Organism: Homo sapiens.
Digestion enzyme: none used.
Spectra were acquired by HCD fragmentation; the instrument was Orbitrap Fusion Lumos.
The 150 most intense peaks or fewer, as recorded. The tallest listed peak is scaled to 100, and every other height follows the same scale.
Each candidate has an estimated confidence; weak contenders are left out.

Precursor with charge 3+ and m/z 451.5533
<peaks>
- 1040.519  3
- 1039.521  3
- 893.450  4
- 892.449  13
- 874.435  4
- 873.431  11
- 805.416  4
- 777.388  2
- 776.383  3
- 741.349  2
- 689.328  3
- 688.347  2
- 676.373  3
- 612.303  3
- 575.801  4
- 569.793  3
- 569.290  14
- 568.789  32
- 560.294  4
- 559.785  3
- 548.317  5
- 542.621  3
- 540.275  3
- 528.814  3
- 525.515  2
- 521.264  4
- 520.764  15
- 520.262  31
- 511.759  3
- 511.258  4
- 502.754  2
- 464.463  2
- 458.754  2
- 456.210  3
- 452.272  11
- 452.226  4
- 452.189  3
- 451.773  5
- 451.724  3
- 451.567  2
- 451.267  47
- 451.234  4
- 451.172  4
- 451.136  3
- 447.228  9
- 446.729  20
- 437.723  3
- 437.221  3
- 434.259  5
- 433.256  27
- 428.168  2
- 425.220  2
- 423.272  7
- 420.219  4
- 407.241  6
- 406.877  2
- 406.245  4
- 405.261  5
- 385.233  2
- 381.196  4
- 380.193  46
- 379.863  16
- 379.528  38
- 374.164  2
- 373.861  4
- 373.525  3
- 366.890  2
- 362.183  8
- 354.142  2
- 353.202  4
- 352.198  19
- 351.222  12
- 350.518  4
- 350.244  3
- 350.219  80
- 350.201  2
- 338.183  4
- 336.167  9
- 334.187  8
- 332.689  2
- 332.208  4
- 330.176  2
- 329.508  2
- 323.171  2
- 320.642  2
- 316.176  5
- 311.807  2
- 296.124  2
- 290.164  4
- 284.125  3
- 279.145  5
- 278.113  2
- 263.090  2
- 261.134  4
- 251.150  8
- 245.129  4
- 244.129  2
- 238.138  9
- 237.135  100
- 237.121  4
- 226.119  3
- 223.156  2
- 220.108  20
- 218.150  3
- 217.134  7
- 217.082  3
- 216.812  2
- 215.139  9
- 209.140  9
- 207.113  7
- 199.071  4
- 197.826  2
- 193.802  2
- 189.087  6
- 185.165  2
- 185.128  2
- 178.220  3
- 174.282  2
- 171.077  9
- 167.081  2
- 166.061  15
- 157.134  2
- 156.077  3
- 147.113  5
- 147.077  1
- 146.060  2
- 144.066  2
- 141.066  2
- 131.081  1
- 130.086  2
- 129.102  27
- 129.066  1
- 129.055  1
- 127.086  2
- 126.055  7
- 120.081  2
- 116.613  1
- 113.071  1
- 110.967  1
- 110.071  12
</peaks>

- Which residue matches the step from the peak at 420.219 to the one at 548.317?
  Gap: 128.098 | Match: lysine (K) | Residue mass: 128.095

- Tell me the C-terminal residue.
  That is serine (S).

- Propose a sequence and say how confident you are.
  ESPFSEQKRASS
Certainty: 0.99

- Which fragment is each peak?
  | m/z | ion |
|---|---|
| 420.219 | y4 |
| 548.317 | y5 |
| 676.373 | y6 |
| 805.416 | y7 |
| 892.449 | y8 |
| 446.729 | y8(2+) |
| 1039.521 | y9 |
| 520.262 | y9(2+) |
| 568.789 | y10(2+) |
| 379.528 | y10(3+) |
| 612.303 | y11(2+) |
| 217.082 | b2 |
| 330.176 | y6-NH3(2+) |
| 511.258 | y9-H2O(2+) |
| 559.785 | y10-H2O(2+) |
| 199.071 | b2-H2O |
| 296.124 | b3-H2O |
| 189.087 | a2 |
| 120.081 | F immonium |
| 379.863 | y10(3+) iso1 |
| 447.228 | y8(2+) iso1 |
| 511.759 | y9-H2O(2+) iso1 |
| 520.764 | y9(2+) iso1 |
| 521.264 | y9(2+) iso2 |
| 569.290 | y10(2+) iso1 |
| 569.793 | y10(2+) iso2 |
| 893.450 | y8 iso1 |
| 1040.519 | y9 iso1 |